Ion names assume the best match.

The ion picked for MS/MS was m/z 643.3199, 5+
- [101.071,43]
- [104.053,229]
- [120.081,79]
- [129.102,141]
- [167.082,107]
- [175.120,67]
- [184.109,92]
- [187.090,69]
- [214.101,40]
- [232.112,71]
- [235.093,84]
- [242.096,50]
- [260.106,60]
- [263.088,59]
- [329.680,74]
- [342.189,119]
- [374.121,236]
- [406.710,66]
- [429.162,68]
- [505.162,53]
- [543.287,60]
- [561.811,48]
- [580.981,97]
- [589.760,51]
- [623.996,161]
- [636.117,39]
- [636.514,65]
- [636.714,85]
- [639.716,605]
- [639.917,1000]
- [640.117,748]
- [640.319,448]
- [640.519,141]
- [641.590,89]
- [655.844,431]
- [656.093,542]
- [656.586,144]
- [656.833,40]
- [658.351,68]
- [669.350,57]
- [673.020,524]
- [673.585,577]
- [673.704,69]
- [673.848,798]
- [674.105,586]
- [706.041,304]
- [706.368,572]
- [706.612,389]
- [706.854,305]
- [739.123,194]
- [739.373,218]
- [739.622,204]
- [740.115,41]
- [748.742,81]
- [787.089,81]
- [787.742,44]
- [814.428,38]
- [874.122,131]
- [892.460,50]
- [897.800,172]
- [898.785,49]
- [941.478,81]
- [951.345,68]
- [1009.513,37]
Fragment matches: 175.12 y1 | 342.19 y5^2 | 406.71 y6^2 | 814.43 y13^2 | 543.29 y13^3 | 580.98 y14^3 | 624.00 y15^3 | 673.02 y16^3 | 706.04 y17^3 | 748.74 y18^3 | 787.09 y19^3 | 874.12 y22^3 | 897.80 y23^3 | 941.48 y24^3 | 260.11 b2 | 706.37 y11-NH3^2 | 242.10 b2-H2O | 374.12 b3-NH3 | 505.16 b4-NH3 | 951.35 b9-H2O | 589.76 b11-H2O^2 | 101.07 a1 | 232.11 a2 | 639.72 precursor-H2O^5 | 639.92 precursor-NH3^5 | 235.09 internal MM-CO | 263.09 internal MM | 104.05 immonium M | 120.08 immonium F | 640.12 precursor-NH3^5 isotope | 640.32 precursor-NH3^5 2nd isotope | 640.52 precursor-NH3^5 3rd isotope
Ranking:
1) QMMMAGGFDKVFEIAQIFRAEEHNTRR (99%)
Formula: C139H218N42O40S3 | Explained intensity: 53% | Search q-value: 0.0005 | Protein: Aspartate--tRNA(Asp/Asn) ligase (aspS, Q6LWU0) | Location: 202-228 | Species: Methanococcus maripaludis

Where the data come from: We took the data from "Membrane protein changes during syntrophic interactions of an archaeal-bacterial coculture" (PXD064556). Species in the dataset: Nitratidesulfovibrio vulgaris str. Hildenborough and Methanococcus maripaludis S2. Conditions of this sample: treatment: monoculture; material: whole cells; medium: CCMA medium, anaerobic, 37 °C; time: stationary phase. Proteolysis: trypsin. Which instrument and fragmentation? Orbitrap Exploris 480 and HCD.